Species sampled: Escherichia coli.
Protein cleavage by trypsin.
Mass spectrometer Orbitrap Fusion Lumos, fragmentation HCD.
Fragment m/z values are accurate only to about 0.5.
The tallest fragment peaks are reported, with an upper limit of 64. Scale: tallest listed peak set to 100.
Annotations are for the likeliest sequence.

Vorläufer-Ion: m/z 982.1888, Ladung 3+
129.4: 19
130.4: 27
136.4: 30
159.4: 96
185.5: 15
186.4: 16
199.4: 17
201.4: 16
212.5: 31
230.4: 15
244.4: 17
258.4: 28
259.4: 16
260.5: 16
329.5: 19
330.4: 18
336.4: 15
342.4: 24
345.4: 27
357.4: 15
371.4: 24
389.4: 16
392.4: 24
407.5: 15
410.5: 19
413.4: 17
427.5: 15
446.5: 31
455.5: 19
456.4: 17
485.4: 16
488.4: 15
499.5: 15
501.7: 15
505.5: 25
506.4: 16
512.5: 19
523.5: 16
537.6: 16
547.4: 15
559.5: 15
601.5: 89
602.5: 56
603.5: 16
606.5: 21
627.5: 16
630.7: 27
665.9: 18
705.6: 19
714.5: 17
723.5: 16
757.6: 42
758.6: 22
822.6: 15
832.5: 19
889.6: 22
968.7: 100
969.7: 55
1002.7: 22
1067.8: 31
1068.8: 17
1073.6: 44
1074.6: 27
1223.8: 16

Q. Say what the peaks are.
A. [(345.4, "y3 +VVK"), (446.5, "y4 +T"), (559.5, "y5 +I"), (757.6, "y7 +PT"), (968.7, "y9 +PN"), (1067.8, "y10 +V"), (1223.8, "y12 +GV"), (201.4, "b2 +VT"), (832.5, "b8"), (889.6, "b9 +G"), (1002.7, "b10 +L"), (1073.6, "b11 +A"), (537.6, "b11 2+"), (630.7, "b12 2+ +W"), (665.9, "b13 2+ +A"), (547.4, "a5"), (159.4, "W immonium"), (758.6, "y7 13C"), (969.7, "y9 13C"), (1068.8, "y10 13C"), (1074.6, "b11 13C")]

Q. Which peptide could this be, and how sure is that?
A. VTDKMDAAGLAWAIYDGVVPNPTITVVK
Estimated confidence: 0.99

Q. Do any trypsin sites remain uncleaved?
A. 1 found, after K4.